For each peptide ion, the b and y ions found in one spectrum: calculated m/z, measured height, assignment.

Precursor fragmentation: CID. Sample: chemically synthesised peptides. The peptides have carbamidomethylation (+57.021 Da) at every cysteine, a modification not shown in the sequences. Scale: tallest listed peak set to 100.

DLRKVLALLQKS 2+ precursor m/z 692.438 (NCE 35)
234.145[4] y2+
362.203[3] y3+
385.219[3] b3+
386.750[1] y7++
455.298[3] b8++
475.287[6] y4+
500.332[2] y9++
511.840[6] b9++
513.314[3] b4+
575.869[12] b10++
578.382[5] y10++
588.372[7] y5+
612.383[8] b5+
634.924[100] y11++
639.916[76] b11++
659.409[9] y6+
725.467[10] b6+
772.493[5] y7+
796.504[14] b7+
871.561[3] y8+
909.588[23] b8+
999.656[3] y9+
1022.672[31] b9+
1150.731[23] b10+

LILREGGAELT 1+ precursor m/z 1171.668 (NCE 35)
496.361[8] b4+
625.403[7] b5+
676.315[1] y7+
682.425[2] b6+
739.446[3] b7+
810.483[9] b8+
832.416[4] y8+
939.526[100] b9+
945.500[6] y9+
1052.610[37] b10+
1058.584[2] y10+

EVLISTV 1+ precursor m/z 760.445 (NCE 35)
219.134[1] y2+
229.118[7] b2+
306.166[4] y3+
342.202[53] b3+
419.250[22] y4+
455.286[100] b4+
532.334[28] y5+
542.318[58] b5+
631.403[2] y6+
643.366[88] b6+

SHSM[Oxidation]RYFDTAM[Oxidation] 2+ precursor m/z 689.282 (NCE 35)
225.098[19] b2+
237.090[10] y2+
312.130[3] b3+
338.138[19] y3+
453.165[9] y4+
459.166[4] b4+
520.716[24] b8++
571.240[26] b9++
577.236[3] y9++
600.233[18] y5+
606.759[100] b10++
615.267[10] b5+
645.766[10] y10++
763.297[4] y6+
778.330[13] b6+
919.398[4] y7+
925.398[36] b7+
1040.425[74] b8+
1066.433[10] y8+
1141.473[14] b9+
1153.465[52] y9+
1212.510[35] b10+